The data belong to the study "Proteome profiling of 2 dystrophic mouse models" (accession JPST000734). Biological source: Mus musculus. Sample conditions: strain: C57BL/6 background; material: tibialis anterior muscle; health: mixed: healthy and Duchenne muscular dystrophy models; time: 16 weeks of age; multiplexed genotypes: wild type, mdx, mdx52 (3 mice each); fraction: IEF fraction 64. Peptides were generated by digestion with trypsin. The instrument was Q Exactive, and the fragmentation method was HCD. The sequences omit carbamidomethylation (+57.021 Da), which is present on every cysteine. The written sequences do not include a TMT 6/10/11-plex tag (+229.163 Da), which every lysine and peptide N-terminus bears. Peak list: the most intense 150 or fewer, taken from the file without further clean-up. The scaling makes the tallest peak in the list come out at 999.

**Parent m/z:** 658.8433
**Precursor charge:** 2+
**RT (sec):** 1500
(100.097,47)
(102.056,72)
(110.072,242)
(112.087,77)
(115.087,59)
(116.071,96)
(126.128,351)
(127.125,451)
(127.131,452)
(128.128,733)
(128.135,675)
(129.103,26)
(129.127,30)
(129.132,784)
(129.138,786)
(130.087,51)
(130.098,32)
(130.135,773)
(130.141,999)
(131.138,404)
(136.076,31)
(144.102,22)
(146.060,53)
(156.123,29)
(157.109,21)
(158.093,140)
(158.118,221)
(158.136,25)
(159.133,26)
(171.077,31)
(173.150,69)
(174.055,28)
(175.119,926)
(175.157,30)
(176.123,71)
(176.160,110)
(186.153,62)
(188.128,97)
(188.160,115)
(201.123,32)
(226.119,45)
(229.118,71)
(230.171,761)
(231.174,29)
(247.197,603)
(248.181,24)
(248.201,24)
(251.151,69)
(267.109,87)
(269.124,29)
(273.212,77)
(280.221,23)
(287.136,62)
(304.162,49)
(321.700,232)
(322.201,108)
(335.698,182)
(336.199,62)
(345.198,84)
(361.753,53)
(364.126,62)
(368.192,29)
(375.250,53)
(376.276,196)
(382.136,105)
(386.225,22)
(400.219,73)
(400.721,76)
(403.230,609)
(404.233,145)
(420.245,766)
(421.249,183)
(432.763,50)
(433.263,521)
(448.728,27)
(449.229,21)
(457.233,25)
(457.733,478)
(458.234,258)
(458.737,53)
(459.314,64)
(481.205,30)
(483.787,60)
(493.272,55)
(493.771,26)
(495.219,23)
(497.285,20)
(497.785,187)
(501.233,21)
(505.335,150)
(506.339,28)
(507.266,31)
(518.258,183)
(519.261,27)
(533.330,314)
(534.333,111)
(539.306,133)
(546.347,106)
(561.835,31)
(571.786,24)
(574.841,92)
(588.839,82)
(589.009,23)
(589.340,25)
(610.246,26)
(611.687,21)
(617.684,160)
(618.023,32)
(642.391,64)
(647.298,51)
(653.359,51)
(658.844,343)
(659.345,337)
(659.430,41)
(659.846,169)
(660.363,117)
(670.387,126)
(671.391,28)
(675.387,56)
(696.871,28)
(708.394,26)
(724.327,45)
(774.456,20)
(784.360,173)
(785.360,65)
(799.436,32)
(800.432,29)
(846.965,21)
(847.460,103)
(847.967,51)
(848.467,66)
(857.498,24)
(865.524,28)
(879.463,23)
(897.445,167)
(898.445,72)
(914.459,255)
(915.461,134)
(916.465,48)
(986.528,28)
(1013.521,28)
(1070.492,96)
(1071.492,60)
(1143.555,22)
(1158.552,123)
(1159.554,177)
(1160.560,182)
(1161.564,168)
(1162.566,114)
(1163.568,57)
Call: W(+3.99)IHEDVER
Certainty: 90%
Could also be: none
Modified residues: oxidation to kynurenine on W1; Formula: C55[13C]4H90N15[15N]O18; Theoretical neutral mass: 1315.6724 Da; Precursor mass error: -0.2 ppm
Fragment ions: 102.056 E immonium | 110.072 H immonium | 112.087 R-NH3 immonium | 126.128 reporter ion | 127.125 reporter ion | 127.131 reporter ion | 128.128 reporter ion | 128.135 reporter ion | 129.127 reporter ion | 129.132 reporter ion | 129.138 reporter ion | 130.135 reporter ion | 130.141 reporter ion | 131.138 reporter ion | 157.109 y1-H2O | 158.093 y1-NH3 | 175.119 y1 | 176.123 y1 M+1 | 201.123 VE-CO internal | 229.118 VE internal | 230.171 whole tag | 231.174 whole tag M+1 | 251.151 IH internal | 267.109 HE internal | 287.136 y2-NH3 | 304.162 y2 | 364.126 HED-H2O internal | 382.136 HED internal | 400.219 b4(2+) | 400.721 b4(2+) M+1 | 403.230 y3 | 404.233 y3 M+1 | 420.245 b1 | 421.249 b1 M+1 | 448.728 b5-H2O(2+) | 449.229 b5-H2O(2+) M+1 | 457.733 b5(2+) | 458.234 b5(2+) M+1 | 458.737 b5(2+) M+2 | 481.205 HEDV internal | 495.219 IHED internal | 501.233 y4-NH3 | 505.335 a2 | 506.339 a2 M+1 | 507.266 b6(2+) | 518.258 y4 | 519.261 y4 M+1 | 533.330 b2 | 534.333 b2 M+1 | 571.786 b7(2+) | 642.391 a3 | 647.298 y5 | 658.844 p(2+) | 659.345 p(2+) M+1 | 659.846 p(2+) M+2 | 670.387 b3 | 671.391 b3 M+1 | 784.360 y6 | 785.360 y6 M+1 | 799.436 b4 | 897.445 y7 | 898.445 y7 M+1 | 914.459 b5 | 915.461 b5 M+1 | 916.465 b5 M+2 | 1013.521 b6